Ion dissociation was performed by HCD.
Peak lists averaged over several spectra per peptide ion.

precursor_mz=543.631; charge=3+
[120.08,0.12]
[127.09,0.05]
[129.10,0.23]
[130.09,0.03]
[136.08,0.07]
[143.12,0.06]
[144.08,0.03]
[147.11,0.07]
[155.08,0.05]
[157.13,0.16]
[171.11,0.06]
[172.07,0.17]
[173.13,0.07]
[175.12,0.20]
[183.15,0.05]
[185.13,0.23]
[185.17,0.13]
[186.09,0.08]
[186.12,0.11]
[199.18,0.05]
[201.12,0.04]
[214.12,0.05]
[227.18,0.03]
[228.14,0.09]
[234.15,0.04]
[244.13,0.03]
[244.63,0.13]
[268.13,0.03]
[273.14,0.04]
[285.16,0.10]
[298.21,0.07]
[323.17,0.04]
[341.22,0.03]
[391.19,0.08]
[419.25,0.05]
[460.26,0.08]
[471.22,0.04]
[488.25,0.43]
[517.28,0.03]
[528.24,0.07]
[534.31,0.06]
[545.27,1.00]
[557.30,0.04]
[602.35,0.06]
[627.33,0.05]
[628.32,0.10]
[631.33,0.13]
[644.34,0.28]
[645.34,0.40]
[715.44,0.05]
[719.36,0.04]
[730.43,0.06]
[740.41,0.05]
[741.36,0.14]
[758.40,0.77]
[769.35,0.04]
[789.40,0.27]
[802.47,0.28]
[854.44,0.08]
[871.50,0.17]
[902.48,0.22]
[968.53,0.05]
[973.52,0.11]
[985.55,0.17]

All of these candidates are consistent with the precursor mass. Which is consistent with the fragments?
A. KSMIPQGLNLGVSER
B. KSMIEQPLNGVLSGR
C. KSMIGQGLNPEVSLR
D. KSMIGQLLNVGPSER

D fits best. Matched b and y ions stand at 4 for A, 2 for B, 5 for C and 12 for D.

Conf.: 99%
Peak annotations:
127.09,GP-CO internal
143.12,IG-CO internal
155.08,GP internal
171.11,IG internal
175.12,y1
186.09,GQ internal
186.12,NV-CO internal
199.18,LL-CO internal
214.12,NV internal
227.18,LL internal
228.14,LN internal
244.63,y4^2
273.14,y5^2
323.17,b6^2
341.22,LLN internal
391.19,y3
460.26,b4
471.22,y4-NH3
488.25,y4
517.28,b5
528.24,y5-NH3
545.27,y5
627.33,b6-H2O
628.32,b6-NH3
644.34,y6
645.34,b6
740.41,b7-H2O
741.36,y7-NH3
854.44,y8-NH3
968.53,b9-NH3
985.55,b9